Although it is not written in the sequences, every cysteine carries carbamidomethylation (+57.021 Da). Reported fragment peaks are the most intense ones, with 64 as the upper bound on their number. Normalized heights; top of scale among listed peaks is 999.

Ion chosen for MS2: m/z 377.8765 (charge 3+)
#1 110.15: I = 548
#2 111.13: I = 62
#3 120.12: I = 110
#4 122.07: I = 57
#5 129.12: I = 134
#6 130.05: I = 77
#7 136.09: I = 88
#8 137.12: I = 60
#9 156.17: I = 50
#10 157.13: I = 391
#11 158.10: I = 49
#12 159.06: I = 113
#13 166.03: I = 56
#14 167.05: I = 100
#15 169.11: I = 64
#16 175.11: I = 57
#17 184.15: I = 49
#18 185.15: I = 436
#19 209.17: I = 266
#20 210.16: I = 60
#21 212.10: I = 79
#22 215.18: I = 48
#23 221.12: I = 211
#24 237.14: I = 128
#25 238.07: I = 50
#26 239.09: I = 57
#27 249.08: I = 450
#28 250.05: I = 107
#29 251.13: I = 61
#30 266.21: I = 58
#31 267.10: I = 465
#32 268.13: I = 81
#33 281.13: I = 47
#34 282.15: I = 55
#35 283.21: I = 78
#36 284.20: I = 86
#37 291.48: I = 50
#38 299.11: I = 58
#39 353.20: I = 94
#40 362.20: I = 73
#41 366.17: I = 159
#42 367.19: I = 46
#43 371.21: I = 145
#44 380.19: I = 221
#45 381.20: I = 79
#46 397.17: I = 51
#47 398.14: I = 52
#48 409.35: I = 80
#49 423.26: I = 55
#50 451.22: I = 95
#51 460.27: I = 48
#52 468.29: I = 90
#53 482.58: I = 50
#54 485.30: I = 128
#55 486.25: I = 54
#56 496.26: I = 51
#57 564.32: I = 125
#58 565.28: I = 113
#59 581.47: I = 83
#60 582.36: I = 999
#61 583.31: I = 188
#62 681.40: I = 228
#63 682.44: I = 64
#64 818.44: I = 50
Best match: ALEHVPNSVR[Label:13C(6)15N(4)]
Confidence: firm
Other possibilities: nothing close
Formula: C42[13C]6H80N12[15N]4O15 | Precursor error: +0.4 ppm | Share of listed intensity explained: 47% | Bond coverage: 6 of 9 | Organism: Homo sapiens
Annotation: 110.15: H immonium, 157.13: a2, 167.05: b2-H2O or y1-H2O, 185.15: y1 or b2, 266.21: y2-H2O, 284.20: y2, 353.20: y3-H2O, 371.21: y3, 423.26: a4, 451.22: b4, 468.29: y4-NH3, 485.30: y4, 486.25: y4 iso1, 564.32: y5-H2O, 582.36: y5, 583.31: y5 iso1, 681.40: y6, 682.44: y6 iso1, 818.44: y7

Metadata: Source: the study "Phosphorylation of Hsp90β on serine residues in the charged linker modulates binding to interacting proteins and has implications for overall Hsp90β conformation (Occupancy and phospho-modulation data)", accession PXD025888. The sample analysed here came from Homo sapiens. The measurements were made on Orbitrap Fusion. Expect fragment mass errors of up to 0.5 m/z.